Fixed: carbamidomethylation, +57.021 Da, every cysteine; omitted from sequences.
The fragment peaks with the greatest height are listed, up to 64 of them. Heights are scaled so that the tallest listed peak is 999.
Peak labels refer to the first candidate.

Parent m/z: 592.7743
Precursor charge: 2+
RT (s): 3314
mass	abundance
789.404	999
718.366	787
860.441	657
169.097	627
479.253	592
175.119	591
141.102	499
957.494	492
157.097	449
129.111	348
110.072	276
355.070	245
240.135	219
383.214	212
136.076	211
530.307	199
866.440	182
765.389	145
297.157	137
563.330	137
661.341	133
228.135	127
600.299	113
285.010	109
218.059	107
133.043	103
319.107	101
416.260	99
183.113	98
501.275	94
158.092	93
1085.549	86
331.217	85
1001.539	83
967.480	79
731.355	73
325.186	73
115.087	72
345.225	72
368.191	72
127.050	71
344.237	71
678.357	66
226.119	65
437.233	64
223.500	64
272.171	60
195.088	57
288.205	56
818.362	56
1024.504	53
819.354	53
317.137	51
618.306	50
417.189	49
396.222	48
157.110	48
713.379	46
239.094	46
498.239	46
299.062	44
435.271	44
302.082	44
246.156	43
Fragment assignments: y1 at 175.12, y2 at 288.21, y3 at 435.27, y4 at 563.33, y5 at 678.36, y6 at 765.39, y7 at 866.44, y8 at 967.48, y9 at 1024.50, b2 at 218.06, b3 at 319.11, y1-NH3 at 158.09, a1 at 133.04
Ranking:
1. CGTTSDQFLR (firm, 99%)
Modified residues: only the fixed ones; Precursor error: +4.1 ppm; Protein match: 26S proteasome non-ATPase regulatory subunit 1 (PSMD1, Q99460); Protein's organism: Homo sapiens; Precursor neutral mass: 1183.534 Da

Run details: In terms of species, the sample is from Homo sapiens. Recorded for this sample: material: brain tissue, entorhinal cortex; clinical group: Alzheimer's disease (Braak stage III-IV); extract: NAS-d3 chemical acetylation, unenriched peptides (global proteome and acetylome). Digestion protease: trypsin. Fragmentation was carried out by HCD, with Q Exactive HF as the instrument.